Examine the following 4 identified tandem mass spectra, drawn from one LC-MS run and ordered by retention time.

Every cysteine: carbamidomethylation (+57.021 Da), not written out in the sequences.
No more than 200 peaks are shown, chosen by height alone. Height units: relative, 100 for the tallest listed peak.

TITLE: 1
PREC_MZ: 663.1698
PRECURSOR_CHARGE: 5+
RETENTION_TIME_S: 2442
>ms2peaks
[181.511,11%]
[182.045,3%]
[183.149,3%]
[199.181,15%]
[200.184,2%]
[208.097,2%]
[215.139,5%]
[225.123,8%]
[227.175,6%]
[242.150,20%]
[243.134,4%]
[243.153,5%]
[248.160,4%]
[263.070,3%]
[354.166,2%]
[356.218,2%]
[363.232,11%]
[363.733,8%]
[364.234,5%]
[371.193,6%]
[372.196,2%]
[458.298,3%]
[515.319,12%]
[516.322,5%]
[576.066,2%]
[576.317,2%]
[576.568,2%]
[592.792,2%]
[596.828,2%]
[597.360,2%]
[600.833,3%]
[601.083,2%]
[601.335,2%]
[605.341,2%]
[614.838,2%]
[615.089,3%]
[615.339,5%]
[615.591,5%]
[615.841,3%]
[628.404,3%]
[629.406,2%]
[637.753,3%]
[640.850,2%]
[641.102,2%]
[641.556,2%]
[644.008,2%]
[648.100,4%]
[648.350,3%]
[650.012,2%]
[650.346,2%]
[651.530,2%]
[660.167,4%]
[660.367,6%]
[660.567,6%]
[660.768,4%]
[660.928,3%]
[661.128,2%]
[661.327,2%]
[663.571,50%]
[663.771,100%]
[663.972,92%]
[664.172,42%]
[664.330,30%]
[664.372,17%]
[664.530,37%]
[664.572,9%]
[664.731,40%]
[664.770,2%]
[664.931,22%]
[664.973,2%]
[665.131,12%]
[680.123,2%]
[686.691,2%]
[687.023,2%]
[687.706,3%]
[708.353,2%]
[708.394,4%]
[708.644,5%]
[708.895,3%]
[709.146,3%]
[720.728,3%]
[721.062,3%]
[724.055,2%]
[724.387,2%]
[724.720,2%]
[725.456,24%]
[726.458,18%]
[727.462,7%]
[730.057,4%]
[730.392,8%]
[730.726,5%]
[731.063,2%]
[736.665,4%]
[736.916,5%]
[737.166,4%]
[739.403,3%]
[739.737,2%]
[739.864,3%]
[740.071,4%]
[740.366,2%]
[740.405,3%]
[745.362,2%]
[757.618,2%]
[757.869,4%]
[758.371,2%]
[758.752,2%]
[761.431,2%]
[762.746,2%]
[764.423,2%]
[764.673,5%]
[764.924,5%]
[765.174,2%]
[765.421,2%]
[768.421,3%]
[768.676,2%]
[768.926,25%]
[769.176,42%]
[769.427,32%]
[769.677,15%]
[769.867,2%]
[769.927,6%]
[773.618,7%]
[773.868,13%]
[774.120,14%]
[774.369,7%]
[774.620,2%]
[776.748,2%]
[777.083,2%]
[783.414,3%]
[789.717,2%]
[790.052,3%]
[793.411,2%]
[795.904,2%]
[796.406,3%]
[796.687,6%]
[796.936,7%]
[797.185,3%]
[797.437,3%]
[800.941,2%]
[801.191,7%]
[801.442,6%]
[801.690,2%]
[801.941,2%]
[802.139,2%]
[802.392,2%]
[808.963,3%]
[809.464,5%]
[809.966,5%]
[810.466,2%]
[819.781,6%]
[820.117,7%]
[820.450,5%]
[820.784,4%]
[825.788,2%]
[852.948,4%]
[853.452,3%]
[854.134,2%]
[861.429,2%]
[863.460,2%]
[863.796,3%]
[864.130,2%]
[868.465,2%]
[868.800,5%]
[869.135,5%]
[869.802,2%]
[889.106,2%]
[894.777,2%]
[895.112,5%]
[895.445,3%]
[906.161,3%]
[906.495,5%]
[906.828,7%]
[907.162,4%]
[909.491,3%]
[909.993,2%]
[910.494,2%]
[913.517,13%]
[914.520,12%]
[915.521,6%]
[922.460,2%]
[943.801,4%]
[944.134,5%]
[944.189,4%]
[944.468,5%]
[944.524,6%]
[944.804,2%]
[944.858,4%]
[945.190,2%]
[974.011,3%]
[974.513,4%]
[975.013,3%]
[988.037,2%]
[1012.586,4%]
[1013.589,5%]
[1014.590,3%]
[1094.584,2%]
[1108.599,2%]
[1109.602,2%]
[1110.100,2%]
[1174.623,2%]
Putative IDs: {"LQELLIEEDRWAAKPLSGHLVGMPIGPLTK": 0.90}
What each peak is:
b2-NH3+ 225.123
b2+ 242.150
b2+ isotope 243.153
y2+ 248.160
b3-NH3+ 354.166
int(ELL) 356.218
y7++ 363.232
y7++ isotope 363.733
y7++ 2nd isotope 364.234
b3+ 371.193
b3+ isotope 372.196
y4+ 458.298
y5+ 515.319
y5+ isotope 516.322
b5+ 597.360
int(PLSGHL) 605.341
y6+ 628.404
y6+ isotope 629.406
y7+ 725.456
y7+ isotope 726.458
y7+ 2nd isotope 727.462
y16++ 808.963
y16++ isotope 809.464
y16++ 2nd isotope 809.966
y16++ 3rd isotope 810.466
y9+ 913.517
y9+ isotope 914.520
y9+ 2nd isotope 915.521
b17-H2O++ 988.037
y10+ 1012.586

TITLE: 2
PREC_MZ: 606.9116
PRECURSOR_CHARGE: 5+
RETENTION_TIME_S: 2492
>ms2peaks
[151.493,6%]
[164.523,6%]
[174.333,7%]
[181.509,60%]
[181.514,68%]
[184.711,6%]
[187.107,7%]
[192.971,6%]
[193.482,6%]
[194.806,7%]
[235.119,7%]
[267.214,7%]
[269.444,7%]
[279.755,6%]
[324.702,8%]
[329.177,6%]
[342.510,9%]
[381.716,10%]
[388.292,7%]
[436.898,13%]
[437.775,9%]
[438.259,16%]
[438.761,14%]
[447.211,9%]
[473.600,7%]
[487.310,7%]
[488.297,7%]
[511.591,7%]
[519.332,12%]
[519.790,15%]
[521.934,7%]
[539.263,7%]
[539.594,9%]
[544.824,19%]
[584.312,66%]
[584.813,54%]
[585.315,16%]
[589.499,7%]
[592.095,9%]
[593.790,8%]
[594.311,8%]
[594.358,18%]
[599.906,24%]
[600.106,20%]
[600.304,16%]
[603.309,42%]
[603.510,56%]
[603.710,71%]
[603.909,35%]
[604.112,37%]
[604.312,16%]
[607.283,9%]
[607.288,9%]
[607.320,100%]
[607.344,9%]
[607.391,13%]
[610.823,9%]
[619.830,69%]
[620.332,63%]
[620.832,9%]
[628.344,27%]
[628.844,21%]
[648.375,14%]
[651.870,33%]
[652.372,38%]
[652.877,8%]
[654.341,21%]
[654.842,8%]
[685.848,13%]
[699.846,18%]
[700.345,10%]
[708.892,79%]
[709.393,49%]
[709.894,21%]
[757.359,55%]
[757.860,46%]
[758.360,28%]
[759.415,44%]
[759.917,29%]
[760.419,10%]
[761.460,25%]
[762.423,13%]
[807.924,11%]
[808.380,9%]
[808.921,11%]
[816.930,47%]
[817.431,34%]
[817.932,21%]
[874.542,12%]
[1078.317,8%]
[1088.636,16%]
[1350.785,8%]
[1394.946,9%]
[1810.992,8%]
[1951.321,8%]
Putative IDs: {"KGPQLTHLYEACDTNDVDVLLEMLKK": 0.99}
What each peak is:
b7++ 381.716
y3+ 388.292
y7++ 437.775
b8++ 438.259
b8++ isotope 438.761
y8++ 487.310
y4+ 519.332
b9++ 519.790
y9++ 544.824
b10++ 584.312
b10++ isotope 584.813
b10++ 2nd isotope 585.315
y10++ 594.358
precursor-H2O^5 603.309
precursor-NH3^5 603.510
precursor-NH3^5 isotope 603.710
precursor-NH3^5 2nd isotope 603.909
precursor-NH3^5 3rd isotope 604.112
b11-H2O++ 610.823
b11++ 619.830
b11++ isotope 620.332
b11++ 2nd isotope 620.832
y5+ 648.375
y11++ 651.870
y11++ isotope 652.372
y11++ 2nd isotope 652.877
b12++ 699.846
b12++ isotope 700.345
y12++ 708.892
y12++ isotope 709.393
y12++ 2nd isotope 709.894
b13++ 757.359
b13++ isotope 757.860
b13++ 2nd isotope 758.360
y13++ 759.415
y13++ isotope 759.917
y13++ 2nd isotope 760.419
y6+ 761.460
b7+ 762.423
y14-H2O++ 807.924
y14++ 816.930
y14++ isotope 817.431
y14++ 2nd isotope 817.932
y7+ 874.542
y9+ 1088.636

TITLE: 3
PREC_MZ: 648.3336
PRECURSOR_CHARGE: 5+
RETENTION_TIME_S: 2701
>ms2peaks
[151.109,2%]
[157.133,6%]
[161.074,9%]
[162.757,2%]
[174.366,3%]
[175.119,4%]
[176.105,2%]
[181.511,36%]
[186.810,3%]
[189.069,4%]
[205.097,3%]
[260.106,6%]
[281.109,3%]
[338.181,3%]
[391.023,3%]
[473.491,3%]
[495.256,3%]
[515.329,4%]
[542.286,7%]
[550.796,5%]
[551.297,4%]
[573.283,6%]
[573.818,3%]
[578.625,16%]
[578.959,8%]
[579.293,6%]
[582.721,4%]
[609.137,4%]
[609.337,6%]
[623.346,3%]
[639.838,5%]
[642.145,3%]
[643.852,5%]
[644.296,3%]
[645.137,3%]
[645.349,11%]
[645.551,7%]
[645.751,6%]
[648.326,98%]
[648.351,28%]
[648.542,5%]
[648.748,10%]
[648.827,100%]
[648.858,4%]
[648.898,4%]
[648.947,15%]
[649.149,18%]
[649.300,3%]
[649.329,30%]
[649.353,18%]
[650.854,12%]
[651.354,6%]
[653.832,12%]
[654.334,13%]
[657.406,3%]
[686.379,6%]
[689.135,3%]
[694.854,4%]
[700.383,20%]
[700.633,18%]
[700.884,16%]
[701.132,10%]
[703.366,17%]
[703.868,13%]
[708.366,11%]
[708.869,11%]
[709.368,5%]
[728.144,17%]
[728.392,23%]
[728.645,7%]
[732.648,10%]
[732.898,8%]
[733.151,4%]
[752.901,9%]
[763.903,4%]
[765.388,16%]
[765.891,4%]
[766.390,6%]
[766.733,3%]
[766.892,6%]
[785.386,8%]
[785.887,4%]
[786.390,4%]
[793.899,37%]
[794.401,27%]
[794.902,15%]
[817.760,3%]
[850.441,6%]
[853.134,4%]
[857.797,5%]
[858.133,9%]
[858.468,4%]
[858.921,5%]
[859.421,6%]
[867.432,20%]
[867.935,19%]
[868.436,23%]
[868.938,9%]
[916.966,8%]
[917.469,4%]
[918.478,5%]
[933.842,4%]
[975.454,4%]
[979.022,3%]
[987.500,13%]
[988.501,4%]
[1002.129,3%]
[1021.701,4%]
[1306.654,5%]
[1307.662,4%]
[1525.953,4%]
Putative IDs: {"GMALNLQADHVGVVVFGNDSLIHQGDLVYR": 0.90}
What each peak is:
a2+ 161.074
y1+ 175.119
b2+ 189.069
b3+ 260.106
y2+ 338.181
y9-NH3++ 542.286
y9++ 550.796
y9++ isotope 551.297
y15+++ 578.625
y15+++ isotope 578.959
y15+++ 2nd isotope 579.293
y11++ 650.854
y11++ isotope 651.354
b13++ 653.832
b13++ isotope 654.334
b14-NH3++ 694.854
b14++ 703.366
b14++ isotope 703.868
y12++ 708.366
y12++ isotope 708.869
y12++ 2nd isotope 709.368
b15++ 752.901
y13++ 765.388
y13++ isotope 765.891
y13++ 2nd isotope 766.390
y13++ 3rd isotope 766.892
y14-NH3++ 785.386
y14-NH3++ isotope 785.887
y14-NH3++ 2nd isotope 786.390
y14++ 793.899
y14++ isotope 794.401
y14++ 2nd isotope 794.902
y7+ 850.441
y15-NH3++ 858.921
y15-NH3++ isotope 859.421
y15++ 867.432
y15++ isotope 867.935
y15++ 2nd isotope 868.436
y15++ 3rd isotope 868.938
y16++ 916.966
y16++ isotope 917.469
y8+ 987.500
y8+ isotope 988.501
b13+ 1306.654
b13+ isotope 1307.662

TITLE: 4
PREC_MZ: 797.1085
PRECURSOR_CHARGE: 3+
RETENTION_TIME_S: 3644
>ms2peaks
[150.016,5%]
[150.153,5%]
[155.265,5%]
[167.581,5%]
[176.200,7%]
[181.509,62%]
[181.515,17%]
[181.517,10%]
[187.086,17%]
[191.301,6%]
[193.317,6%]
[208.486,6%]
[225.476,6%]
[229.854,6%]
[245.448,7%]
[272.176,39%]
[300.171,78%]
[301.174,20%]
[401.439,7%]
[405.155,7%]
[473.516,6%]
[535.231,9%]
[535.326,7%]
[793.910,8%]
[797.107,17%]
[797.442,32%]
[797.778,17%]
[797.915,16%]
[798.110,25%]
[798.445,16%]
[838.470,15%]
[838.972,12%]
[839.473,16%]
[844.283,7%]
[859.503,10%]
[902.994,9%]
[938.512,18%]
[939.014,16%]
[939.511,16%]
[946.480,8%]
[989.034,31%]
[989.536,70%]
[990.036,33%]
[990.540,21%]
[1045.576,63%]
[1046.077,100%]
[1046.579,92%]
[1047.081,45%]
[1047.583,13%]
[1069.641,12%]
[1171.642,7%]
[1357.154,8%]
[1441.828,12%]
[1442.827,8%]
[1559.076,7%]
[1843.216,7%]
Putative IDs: {"LWITAEPHPQFPIGLLQMGIK": 0.90}
What each peak is:
a2+ 272.176
b2+ 300.171
b2+ isotope 301.174
y10++ 535.326
precursor+++ 797.107
precursor+++ isotope 797.442
precursor+++ 2nd isotope 797.778
precursor+++ 3rd isotope 798.110
y15++ 838.470
y15++ isotope 838.972
y15++ 2nd isotope 839.473
y8+ 859.503
y16++ 902.994
y17++ 938.512
y17++ isotope 939.014
y17++ 2nd isotope 939.511
y18++ 989.034
y18++ isotope 989.536
y18++ 2nd isotope 990.036
y18++ 3rd isotope 990.540
y19++ 1045.576
y19++ isotope 1046.077
y19++ 2nd isotope 1046.579
y19++ 3rd isotope 1047.081
y10+ 1069.641
y13+ 1441.828
y13+ isotope 1442.827

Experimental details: The sample derives from Chlamydomonas reinhardtii. Sample conditions: strain: CC-4422 (dhc1b-3, mt+); genotype: dhc1b-3 temperature-sensitive dynein-2 heavy chain mutant; material: cilia; treatment: 34 °C for 10 hours, in situ DSSO cross-linking; medium: Tris-acetate-phosphate (TAP); extract: DSSO cross-linked peptides, size exclusion chromatography fraction; fraction: SEC A4. Digestion protease: trypsin. Instrument for these spectra: Orbitrap Eclipse.